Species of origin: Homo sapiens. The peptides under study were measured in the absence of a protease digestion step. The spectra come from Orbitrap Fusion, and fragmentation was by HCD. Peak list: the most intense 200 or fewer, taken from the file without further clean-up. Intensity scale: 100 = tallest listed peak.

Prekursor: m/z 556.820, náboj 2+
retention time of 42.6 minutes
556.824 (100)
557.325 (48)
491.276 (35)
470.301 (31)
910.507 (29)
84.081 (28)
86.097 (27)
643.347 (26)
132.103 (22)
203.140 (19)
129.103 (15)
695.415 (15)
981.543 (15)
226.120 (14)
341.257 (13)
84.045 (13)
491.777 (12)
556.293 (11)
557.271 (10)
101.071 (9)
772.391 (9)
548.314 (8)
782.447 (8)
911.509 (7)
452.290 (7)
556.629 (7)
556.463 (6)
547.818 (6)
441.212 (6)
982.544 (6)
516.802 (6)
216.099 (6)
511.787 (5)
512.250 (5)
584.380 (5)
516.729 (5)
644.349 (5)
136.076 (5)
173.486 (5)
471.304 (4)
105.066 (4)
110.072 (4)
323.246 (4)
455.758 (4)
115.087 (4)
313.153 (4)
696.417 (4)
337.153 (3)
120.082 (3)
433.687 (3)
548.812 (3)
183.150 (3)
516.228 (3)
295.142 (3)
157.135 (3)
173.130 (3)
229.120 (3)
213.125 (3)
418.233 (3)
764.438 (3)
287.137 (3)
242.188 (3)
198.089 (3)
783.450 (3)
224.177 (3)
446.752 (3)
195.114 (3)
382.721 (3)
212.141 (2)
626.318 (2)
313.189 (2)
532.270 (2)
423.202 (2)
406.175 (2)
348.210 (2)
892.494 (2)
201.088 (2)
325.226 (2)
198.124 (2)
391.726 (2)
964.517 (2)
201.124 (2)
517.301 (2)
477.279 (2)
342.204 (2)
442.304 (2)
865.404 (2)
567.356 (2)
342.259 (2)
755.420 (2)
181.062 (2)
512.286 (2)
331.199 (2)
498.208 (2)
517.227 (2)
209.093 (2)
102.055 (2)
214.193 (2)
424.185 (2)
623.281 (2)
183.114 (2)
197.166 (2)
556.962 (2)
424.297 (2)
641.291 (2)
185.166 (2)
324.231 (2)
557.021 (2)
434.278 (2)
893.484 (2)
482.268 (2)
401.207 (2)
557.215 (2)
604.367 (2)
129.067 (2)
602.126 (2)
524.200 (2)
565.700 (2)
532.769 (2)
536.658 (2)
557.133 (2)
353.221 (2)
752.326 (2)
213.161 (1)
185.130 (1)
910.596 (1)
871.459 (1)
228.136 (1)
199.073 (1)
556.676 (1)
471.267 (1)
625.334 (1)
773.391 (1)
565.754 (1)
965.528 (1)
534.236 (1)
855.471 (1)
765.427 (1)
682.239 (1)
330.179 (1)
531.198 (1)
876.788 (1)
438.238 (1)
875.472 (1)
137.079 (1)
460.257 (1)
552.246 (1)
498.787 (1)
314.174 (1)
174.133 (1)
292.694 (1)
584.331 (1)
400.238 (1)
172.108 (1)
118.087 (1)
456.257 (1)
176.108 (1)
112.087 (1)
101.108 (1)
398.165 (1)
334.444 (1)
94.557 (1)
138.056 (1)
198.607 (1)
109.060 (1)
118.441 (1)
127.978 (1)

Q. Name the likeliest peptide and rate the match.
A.
1) KLVEPQSQAL (confidence 0.99)

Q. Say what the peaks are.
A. immonium E-H2O (84.045) | immonium K-NH3 (84.081) | immonium L/I (86.097) | immonium Q (101.071) | a1 (101.108) | immonium E (102.055) | y1 (132.103) | y2-H2O (185.130) | int(LV-CO) (185.166) | int(QS-H2O) (198.089) | int(PQ-CO) (198.124) | int(VE-CO) (201.124) | y2 (203.140) | int(LV) (213.161) | a2 (214.193) | int(QS) (216.099) | b2-H2O (224.177) | int(PQ) (226.120) | int(VE) (229.120) | b2 (242.188) | int(SQA) (287.137) | int(PQS-H2O) (295.142) | int(PQS) (313.153) | y3-H2O (313.189) | y3-NH3 (314.174) | b3-H2O (323.246) | b3-NH3 (324.231) | y3 (331.199) | b3 (341.257) | int(LVE) (342.204) | b3 iso1 (342.259) | b6^2+ (348.210) | b7-H2O^2+ (382.721) | b7^2+ (391.726) | y4-NH3 (401.207) | y4 (418.233) | int(PQSQ) (441.212) | a4 (442.304) | b8-H2O^2+ (446.752) | b4-H2O (452.290) | b8^2+ (455.758) | b8^2+ iso1 (456.257) | b4 (470.301) | b4 iso1 (471.304) | b9-H2O^2+ (482.268) | b9^2+ (491.276) | b9^2+ iso1 (491.777) | int(PQSQA) (512.250) | precursor-H2O^2+ (547.818) | precursor-NH3^2+ (548.314) | precursor-NH3^2+ iso1 (548.812) | precursor^2+ (556.824) | b5 (567.356) | y6-H2O (625.334) | y6-NH3 (626.318) | y6 (643.347) | y6 iso1 (644.349) | b6 (695.415) | b6 iso1 (696.417) | b7-H2O (764.438) | b7-NH3 (765.427) | y7 (772.391) | y7 iso1 (773.391) | b7 (782.447) | b7 iso1 (783.450) | y8 (871.459) | b8-H2O (892.494) | b8-NH3 (893.484) | b8 (910.507) | b8 iso1 (911.509) | b9-NH3 (964.517) | b9-NH3 iso1 (965.528) | b9 (981.543) | b9 iso1 (982.544)

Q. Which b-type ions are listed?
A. b2, b3, b4, b5, b6, b7, b8 and b9.

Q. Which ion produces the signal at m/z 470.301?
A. The annotation at m/z 470.301 is b4, which stands for the first 4 residues (KLVE), charge 1+.